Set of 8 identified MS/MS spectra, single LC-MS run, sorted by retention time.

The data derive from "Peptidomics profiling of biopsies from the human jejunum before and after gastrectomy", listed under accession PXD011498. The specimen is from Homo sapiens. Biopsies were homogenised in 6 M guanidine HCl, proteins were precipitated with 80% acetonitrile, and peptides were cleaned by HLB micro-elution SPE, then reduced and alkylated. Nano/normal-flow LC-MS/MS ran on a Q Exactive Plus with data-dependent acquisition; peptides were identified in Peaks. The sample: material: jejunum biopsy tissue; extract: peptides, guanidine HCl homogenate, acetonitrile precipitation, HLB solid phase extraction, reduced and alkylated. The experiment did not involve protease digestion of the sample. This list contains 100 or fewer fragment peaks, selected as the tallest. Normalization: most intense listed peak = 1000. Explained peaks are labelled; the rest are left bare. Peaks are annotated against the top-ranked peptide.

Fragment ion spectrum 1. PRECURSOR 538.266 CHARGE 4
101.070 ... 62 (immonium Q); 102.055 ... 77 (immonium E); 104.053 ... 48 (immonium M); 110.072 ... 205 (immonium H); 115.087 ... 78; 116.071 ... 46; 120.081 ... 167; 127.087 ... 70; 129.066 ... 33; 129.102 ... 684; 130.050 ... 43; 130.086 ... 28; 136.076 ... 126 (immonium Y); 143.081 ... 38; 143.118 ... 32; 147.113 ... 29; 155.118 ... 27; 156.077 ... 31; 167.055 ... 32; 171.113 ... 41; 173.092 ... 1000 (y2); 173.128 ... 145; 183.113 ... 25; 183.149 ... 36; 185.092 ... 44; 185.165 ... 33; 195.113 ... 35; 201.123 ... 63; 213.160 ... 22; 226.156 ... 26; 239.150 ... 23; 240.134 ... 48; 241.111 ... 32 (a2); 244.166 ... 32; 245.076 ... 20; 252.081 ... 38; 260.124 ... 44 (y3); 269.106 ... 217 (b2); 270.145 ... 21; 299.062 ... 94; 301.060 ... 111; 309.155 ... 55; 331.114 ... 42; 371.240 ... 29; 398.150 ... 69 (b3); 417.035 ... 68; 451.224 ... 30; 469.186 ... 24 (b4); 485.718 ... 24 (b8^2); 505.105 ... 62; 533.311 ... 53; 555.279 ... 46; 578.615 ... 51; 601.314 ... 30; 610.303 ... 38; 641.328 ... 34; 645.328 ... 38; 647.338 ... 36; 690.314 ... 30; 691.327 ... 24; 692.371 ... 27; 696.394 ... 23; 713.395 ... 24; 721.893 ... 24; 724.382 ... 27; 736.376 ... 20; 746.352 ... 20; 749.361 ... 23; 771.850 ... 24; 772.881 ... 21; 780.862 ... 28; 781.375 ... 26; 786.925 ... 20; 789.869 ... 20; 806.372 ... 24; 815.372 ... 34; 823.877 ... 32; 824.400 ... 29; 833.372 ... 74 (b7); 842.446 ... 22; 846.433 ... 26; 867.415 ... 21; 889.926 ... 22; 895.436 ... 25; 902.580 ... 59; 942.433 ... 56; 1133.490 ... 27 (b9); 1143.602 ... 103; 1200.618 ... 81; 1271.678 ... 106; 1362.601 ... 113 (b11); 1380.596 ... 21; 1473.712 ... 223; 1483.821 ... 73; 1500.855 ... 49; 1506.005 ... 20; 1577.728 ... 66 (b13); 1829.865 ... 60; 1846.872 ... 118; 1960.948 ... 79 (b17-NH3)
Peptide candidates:
1) MHEALHNHYTQKSLSLSPG 0.99
Backbone bonds with an ion: 10 of 18; Taxon: Homo sapiens; Precursor neutral mass: 2149.035 Da

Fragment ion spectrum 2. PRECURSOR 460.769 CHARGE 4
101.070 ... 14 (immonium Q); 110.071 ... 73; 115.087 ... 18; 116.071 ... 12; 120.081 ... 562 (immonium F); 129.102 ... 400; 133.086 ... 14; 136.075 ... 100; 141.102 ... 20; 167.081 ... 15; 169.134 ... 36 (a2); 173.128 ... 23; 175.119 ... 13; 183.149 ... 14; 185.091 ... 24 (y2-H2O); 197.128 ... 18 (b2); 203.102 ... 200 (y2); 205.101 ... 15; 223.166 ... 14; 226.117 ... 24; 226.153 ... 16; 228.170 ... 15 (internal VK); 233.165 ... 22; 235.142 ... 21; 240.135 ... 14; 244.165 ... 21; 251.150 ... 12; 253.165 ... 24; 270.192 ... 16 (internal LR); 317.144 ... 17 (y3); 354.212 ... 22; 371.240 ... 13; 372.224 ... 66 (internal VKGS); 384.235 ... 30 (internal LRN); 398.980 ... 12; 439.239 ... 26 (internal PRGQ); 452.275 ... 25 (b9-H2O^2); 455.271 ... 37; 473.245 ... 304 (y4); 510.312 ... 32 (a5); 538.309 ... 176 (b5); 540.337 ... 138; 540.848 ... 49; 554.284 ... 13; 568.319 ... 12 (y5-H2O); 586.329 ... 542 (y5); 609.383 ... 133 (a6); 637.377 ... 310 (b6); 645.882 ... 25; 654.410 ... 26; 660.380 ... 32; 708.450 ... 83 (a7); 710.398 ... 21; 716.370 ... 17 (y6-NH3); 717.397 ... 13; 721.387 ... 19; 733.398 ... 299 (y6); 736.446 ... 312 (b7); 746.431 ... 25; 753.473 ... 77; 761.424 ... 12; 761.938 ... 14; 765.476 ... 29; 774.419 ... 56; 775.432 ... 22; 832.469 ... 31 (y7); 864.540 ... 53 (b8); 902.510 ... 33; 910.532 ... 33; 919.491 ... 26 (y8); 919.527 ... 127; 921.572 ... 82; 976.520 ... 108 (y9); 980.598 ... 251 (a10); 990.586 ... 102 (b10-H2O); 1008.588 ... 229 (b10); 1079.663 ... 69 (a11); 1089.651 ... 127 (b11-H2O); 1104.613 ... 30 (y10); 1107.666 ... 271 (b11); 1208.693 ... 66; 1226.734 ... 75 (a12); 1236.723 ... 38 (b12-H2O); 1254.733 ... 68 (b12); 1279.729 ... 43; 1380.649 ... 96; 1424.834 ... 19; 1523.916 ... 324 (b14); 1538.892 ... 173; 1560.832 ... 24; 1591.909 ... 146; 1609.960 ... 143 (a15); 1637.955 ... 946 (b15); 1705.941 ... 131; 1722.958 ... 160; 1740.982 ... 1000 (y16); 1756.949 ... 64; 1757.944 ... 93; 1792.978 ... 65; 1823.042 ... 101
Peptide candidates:
1) VPRGQVVKGSVFLRNPS 0.99
Backbone bonds with an ion: 13 of 16; Precursor neutral mass: 1839.047 Da

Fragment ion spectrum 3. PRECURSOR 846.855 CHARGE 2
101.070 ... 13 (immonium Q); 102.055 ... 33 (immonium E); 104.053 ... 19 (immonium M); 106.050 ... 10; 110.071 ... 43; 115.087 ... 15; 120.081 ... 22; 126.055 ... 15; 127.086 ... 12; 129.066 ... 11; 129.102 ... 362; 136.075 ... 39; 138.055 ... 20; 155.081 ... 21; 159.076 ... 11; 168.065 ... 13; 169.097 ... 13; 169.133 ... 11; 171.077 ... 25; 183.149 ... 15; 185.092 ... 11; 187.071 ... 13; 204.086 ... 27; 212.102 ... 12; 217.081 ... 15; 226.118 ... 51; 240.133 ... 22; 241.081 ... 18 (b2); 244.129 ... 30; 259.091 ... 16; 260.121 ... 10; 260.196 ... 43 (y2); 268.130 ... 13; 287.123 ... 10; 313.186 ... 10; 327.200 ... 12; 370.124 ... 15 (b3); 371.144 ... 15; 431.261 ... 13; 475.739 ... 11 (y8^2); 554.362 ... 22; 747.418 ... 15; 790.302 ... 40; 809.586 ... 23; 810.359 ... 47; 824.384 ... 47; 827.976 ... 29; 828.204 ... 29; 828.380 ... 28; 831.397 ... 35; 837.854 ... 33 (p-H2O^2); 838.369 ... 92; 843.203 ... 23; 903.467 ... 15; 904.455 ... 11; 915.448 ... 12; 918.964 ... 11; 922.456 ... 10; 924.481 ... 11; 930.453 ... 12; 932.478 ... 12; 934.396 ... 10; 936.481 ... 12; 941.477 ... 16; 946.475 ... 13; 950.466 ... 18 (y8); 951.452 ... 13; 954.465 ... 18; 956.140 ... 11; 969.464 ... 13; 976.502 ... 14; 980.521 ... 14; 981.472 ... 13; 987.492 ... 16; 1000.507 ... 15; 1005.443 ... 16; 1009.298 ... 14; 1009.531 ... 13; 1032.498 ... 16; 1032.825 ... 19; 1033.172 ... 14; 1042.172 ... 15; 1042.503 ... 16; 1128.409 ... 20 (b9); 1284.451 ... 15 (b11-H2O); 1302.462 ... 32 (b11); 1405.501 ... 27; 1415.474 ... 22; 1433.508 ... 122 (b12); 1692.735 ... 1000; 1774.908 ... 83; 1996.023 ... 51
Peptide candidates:
1) [Gln->pyro-Glu]-QEEEEDNRDSSMKL 0.90
Backbone bonds with an ion: 6 of 13; Taxon: Homo sapiens; Precursor neutral mass: 1691.695 Da

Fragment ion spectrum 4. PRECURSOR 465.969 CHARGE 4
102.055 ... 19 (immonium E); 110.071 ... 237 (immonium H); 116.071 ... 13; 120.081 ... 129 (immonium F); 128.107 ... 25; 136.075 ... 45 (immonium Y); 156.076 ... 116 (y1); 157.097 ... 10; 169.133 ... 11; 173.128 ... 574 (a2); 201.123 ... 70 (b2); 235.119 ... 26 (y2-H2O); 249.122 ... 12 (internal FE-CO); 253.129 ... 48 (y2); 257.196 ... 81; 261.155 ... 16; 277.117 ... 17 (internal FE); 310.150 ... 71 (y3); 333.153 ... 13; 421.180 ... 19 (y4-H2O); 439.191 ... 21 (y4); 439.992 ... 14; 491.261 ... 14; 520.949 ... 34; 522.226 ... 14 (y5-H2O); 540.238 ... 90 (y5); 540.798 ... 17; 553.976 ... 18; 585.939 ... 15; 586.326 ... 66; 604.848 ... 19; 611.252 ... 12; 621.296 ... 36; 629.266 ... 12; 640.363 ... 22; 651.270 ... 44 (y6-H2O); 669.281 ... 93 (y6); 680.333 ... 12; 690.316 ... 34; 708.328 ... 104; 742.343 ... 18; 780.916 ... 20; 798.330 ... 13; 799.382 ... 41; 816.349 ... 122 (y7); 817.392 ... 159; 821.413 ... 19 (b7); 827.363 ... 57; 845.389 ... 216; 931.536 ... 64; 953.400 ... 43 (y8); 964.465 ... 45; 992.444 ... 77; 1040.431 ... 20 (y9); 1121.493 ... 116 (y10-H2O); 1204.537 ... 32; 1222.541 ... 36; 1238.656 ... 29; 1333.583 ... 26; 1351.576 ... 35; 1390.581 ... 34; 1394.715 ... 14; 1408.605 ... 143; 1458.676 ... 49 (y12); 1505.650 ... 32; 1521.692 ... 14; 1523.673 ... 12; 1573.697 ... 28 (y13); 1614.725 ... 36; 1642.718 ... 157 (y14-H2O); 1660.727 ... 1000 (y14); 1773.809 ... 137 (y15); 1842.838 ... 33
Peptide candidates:
1) SLSDRYVSHFETEGPH 0.99
Backbone bonds with an ion: 13 of 15; Precursor neutral mass: 1859.847 Da

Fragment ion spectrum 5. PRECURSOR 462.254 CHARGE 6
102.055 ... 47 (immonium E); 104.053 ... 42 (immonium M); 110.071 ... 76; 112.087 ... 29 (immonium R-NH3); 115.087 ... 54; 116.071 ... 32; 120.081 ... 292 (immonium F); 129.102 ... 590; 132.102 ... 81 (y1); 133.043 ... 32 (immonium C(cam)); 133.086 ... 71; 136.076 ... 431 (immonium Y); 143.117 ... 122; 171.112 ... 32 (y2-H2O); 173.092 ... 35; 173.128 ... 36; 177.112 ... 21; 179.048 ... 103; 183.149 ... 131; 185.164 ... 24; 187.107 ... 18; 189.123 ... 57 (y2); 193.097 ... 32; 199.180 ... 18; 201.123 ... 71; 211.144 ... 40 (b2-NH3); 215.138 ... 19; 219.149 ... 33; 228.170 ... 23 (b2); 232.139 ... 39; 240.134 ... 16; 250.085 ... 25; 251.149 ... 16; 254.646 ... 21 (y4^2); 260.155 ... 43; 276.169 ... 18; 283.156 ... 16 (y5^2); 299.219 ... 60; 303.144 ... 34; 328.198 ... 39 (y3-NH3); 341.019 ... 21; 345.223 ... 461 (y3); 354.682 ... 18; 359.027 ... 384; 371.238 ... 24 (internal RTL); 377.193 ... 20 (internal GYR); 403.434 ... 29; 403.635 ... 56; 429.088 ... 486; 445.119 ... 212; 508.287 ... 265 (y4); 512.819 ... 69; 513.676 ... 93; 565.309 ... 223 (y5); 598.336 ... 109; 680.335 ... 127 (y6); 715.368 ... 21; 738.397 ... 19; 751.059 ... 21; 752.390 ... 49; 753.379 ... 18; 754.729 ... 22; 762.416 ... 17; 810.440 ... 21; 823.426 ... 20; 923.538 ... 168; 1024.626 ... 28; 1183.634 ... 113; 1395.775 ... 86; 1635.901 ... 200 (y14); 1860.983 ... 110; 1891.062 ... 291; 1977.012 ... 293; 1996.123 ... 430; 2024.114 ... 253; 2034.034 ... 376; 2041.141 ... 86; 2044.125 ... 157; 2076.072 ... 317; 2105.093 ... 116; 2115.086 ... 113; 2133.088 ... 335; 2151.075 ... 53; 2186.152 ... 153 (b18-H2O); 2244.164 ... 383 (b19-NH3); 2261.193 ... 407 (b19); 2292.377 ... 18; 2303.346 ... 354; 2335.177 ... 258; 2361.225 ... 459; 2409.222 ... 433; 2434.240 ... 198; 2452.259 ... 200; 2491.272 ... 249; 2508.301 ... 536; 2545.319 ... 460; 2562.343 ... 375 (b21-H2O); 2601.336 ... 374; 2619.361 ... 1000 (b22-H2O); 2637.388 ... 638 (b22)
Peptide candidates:
1) KVFERC[Carbamidomethyl]ELARTLKRLGMDGYRGI 0.90
Backbone bonds with an ion: 8 of 22; Taxon: Homo sapiens; Precursor neutral mass: 2767.480 Da

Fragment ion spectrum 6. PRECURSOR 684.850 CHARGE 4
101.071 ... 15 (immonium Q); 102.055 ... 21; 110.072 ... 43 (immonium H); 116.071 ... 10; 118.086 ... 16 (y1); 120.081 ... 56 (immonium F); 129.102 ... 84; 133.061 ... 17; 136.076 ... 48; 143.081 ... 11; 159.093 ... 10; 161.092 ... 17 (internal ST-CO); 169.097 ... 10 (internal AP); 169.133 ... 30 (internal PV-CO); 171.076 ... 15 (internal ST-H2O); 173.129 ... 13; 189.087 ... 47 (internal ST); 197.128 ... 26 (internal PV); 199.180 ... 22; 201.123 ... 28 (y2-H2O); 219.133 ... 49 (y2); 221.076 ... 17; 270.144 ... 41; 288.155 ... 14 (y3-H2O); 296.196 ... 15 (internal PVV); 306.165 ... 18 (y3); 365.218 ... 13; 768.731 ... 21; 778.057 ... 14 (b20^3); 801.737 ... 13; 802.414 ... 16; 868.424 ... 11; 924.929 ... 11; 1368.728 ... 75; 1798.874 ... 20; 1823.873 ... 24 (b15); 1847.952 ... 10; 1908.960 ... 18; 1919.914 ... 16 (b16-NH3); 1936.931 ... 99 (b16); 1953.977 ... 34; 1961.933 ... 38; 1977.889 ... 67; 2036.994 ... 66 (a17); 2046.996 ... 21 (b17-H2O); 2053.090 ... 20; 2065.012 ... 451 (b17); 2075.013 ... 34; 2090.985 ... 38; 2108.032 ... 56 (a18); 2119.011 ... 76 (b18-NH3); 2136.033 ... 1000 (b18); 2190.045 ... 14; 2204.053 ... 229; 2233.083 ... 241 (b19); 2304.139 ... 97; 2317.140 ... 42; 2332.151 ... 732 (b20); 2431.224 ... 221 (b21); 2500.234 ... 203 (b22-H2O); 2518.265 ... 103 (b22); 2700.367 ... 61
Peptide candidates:
1) [Acetyl]-MDFSRRSFHRSLSSSLQAPVVSTV 0.90
Backbone bonds with an ion: 9 of 23; Taxon: Homo sapiens; Precursor neutral mass: 2735.371 Da

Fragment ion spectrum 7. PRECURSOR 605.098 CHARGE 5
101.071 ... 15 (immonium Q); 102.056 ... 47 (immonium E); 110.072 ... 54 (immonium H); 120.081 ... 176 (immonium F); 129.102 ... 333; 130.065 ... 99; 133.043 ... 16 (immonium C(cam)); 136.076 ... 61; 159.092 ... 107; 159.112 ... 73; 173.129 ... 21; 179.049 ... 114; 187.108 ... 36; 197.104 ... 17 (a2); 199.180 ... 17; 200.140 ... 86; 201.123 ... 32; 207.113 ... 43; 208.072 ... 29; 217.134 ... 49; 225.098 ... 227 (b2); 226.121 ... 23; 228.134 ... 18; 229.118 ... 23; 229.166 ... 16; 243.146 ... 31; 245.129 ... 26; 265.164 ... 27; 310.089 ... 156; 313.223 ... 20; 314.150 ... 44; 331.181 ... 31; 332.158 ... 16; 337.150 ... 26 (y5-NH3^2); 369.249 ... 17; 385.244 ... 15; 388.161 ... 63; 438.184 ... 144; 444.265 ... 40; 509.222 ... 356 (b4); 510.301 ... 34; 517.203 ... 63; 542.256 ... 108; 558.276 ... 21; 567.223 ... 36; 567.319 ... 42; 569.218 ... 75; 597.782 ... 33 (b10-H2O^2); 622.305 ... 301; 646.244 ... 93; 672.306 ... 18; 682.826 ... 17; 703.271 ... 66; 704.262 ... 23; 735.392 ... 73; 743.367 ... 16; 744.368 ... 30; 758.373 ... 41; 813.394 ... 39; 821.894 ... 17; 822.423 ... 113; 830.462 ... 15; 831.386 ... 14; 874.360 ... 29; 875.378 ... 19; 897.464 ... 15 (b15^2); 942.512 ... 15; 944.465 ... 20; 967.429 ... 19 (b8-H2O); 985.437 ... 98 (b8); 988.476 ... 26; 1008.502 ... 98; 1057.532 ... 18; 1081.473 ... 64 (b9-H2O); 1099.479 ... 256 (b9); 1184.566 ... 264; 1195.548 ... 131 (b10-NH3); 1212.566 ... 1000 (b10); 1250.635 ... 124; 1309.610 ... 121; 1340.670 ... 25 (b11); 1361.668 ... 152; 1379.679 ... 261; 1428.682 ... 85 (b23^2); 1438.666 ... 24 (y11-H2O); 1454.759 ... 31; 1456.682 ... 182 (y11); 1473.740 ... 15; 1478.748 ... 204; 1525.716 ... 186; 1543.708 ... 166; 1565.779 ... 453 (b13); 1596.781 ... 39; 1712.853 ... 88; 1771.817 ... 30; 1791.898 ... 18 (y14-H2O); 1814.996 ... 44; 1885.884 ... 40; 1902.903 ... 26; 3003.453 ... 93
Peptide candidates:
1) SHHFVETFNIKPQDLHKC[Carbamidomethyl]IARC[Carbamidomethyl]HF 0.90
Backbone bonds with an ion: 9 of 23; Taxon: Homo sapiens; Precursor neutral mass: 3020.454 Da

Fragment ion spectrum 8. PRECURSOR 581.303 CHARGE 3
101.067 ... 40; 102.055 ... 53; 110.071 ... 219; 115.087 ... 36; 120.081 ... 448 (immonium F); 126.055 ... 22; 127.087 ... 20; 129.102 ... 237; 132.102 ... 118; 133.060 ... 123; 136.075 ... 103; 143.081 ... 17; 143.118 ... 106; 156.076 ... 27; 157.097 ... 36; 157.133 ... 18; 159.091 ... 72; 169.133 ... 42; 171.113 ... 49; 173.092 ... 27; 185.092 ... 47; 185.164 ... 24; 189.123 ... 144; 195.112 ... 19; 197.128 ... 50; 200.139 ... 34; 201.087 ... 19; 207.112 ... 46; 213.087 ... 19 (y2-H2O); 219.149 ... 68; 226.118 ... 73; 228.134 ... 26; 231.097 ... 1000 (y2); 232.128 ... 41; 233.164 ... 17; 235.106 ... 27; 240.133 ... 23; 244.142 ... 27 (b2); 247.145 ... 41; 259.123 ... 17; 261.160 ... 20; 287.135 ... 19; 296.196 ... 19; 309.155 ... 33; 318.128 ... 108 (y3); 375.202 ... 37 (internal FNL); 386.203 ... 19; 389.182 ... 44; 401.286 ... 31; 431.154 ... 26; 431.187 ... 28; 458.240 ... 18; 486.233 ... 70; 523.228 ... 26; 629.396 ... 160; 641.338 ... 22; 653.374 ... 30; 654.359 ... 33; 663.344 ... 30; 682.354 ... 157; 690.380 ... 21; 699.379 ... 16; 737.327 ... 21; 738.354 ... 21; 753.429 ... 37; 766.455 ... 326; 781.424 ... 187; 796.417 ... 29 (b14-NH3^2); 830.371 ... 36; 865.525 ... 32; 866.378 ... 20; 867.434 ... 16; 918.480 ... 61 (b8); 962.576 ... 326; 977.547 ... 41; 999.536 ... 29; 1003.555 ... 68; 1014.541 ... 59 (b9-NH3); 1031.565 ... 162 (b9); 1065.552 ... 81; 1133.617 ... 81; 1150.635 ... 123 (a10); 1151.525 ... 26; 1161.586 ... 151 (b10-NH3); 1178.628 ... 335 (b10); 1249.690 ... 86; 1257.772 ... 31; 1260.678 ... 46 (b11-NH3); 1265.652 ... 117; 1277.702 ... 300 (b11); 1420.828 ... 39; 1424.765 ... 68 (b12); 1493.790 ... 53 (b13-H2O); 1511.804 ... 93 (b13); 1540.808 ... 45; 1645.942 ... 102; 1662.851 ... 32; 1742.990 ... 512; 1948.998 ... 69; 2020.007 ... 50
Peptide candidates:
1) SRKPSTFNLFVFSPD 0.99
Backbone bonds with an ion: 7 of 14; Taxon: Homo sapiens; Precursor neutral mass: 1740.887 Da